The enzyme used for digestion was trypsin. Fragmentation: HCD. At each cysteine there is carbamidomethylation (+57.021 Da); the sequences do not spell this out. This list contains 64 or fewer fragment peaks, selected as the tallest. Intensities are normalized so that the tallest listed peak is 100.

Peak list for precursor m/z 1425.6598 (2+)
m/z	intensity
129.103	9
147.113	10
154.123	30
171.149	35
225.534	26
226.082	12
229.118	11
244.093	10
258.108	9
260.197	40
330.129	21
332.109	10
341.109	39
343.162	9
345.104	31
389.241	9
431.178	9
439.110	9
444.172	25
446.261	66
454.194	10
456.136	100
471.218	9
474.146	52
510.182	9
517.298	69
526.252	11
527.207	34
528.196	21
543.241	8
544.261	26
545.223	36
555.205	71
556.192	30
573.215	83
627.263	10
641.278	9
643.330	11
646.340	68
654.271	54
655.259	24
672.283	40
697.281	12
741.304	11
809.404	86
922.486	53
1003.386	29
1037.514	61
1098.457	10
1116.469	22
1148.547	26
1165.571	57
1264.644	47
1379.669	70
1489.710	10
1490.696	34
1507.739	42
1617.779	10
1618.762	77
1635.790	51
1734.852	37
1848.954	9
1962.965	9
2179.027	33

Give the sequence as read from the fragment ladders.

Since the precursor at m/z 1425.6598 has charge 2+, its neutral mass is 2849.305 Da.

y fragments, read from the C-terminus, starting with one water and one proton (19.018):
y1 147.113: +128.095 = K
y2 260.197: +113.084 = L/I
y3 389.241: +129.044 = E
y4 446.261: +57.020 = G
y5 517.298: +71.037 = A
y6 646.340: +129.042 = E
y7 809.404: +163.064 = Y
y8 922.486: +113.082 = L/I
y9 1037.514: +115.028 = D
y10 1165.571: +128.057 = Q
y11 1264.644: +99.073 = V
y12 1379.669: +115.025 = D
y13 1507.739: +128.070 = Q
y14 1635.790: +128.051 = Q
y15 1734.852: +99.062 = V
y17 1962.965: +228.113 = perhaps D + L/I, or E + V, or M + P (order unknown)
y19 2179.027: +216.062 = perhaps D + T, or E + S (order unknown)
Step from the last y ion to MH+: 671.29 = a gap (residues unknown)

b-ion ladder, read starting at the N-terminus, from a single proton (1.007):
b2 244.093: +243.086 = perhaps D + Q, or E + N, or G + W (order unknown)
b4 474.146: +230.053 = maybe D + D
b5 573.215: +99.069 = V
b6 672.283: +99.068 = V
b 1003.386: +331.103 = a gap (residues unknown)
b 1116.469: +113.083 = L/I

Across the two ladders, b 1003.386 to the complement of y 1962.965: 115.03 = D

These steps get as far as [243.086 Da][230.053 Da]VV[216.062 Da]DLVQQDVQDLYEAGELK, leaving the gaps open. I and L are not distinguished.

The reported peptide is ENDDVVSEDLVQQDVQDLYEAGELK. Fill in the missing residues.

Gap 243.086 -> EN (243.086)
Gap 230.053 -> DD (230.054)
Gap 216.062 -> SE (216.075)
The whole peptide comes to 2849.309 Da, against 2849.305 measured.

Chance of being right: 0.99
Fragment annotation: y1 (147.113) | y2 (260.197) | y3 (389.241) | y4 (446.261) | y5 (517.298) | y6 (646.340) | y7 (809.404) | y8 (922.486) | y9 (1037.514) | y10 (1165.571) | y11 (1264.644) | y12 (1379.669) | y13 (1507.739) | y14 (1635.790) | y15 (1734.852) | y17 (1962.965) | y19 (2179.027) | b2 (244.093) | b4 (474.146) | b5 (573.215) | b6 (672.283) | b9 (1003.386) | b10 (1116.469) | y1-H2O (129.103) | y10-NH3 (1148.547) | y13-H2O (1489.710) | y13-NH3 (1490.696) | y14-H2O (1617.779) | y14-NH3 (1618.762) | b2-H2O (226.082) | b3-H2O (341.109) | b4-H2O (456.136) | b5-H2O (555.205) | b5-NH3 (556.192) | b6-H2O (654.271) | b6-NH3 (655.259) | b7-H2O (741.304) | b10-H2O (1098.457) | a5 (545.223) | internal-DL (229.118) | internal-EAG (258.108) | internal-DDV (330.129) | internal-SED (332.109) | internal-QDV (343.162) | internal-NDD (345.104) | internal-VSED (431.178) | internal-NDDV (444.172) | internal-VQQD (471.218)